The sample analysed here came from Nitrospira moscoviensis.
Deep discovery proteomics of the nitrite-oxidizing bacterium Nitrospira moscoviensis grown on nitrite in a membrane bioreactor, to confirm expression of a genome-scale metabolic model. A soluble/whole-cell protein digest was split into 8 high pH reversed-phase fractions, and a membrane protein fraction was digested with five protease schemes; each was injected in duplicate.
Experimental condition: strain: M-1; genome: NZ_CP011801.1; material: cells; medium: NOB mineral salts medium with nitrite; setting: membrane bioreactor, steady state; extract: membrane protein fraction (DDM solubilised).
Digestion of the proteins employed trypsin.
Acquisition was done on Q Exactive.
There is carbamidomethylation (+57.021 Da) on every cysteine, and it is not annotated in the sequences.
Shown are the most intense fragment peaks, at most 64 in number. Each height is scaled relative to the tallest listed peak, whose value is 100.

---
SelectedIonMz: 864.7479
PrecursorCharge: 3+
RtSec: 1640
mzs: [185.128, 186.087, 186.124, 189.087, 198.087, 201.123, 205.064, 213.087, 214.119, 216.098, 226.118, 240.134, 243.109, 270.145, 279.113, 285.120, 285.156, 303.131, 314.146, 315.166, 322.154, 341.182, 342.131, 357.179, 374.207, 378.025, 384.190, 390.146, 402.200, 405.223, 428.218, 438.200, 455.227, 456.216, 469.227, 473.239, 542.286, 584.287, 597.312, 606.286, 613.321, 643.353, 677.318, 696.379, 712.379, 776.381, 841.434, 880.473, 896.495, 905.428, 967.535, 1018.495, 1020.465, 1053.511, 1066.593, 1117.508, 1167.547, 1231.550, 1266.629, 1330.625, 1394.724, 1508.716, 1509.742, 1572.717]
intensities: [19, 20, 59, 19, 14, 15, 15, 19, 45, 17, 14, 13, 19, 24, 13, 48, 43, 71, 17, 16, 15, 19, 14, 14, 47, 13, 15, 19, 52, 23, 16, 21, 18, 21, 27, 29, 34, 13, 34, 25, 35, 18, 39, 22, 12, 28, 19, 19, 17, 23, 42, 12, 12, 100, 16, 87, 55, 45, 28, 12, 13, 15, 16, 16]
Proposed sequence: STNVALSSIM[Oxidation]GGQVNPDEVAHFM[Oxidation]R - 99%
Theoretical neutral mass: 2591.2108 Da
Backbone bonds with an ion: 15 of 23
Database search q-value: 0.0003
Precursor neutral mass: 2591.222 Da
Residues the ladder does not order: S1-T2, L6-M10, G11-Q13, M23-R24
Peak labels: 185.128 -> int AL | 186.087 -> int GQ | 186.124 -> int NV-CO | 189.087 -> b2 | 198.087 -> int TN-H2O | 201.123 -> int LS | 205.064 -> int M[Oxidation]G | 213.087 -> int PD | 214.119 -> int NV | 216.098 -> int TN | 243.109 -> int GGQ | 285.120 -> b3-H2O | 285.156 -> int NVA | 303.131 -> b3 | 315.166 -> int TNV | 322.154 -> y2 | 342.131 -> int PDE | 374.207 -> a4 | 384.190 -> b4-H2O | 390.146 -> int M[Oxidation]GGQ | 402.200 -> b4 | 405.223 -> y3-CH4SO | 455.227 -> b5-H2O | 456.216 -> b5-NH3 | 469.227 -> y3 | 473.239 -> b5 | 542.286 -> y4-CH4SO | 606.286 -> y4 | 613.321 -> y5-CH4SO | 677.318 -> y5 | 776.381 -> y6 | 841.434 -> y7-CH4SO | 905.428 -> y7 | 1020.465 -> y8 | 1053.511 -> b21-H2O++ | 1117.508 -> y9 | 1167.547 -> y10-CH4SO | 1231.550 -> y10 | 1266.629 -> y11-CH4SO | 1330.625 -> y11 | 1508.716 -> y14-CH4SO | 1572.717 -> y14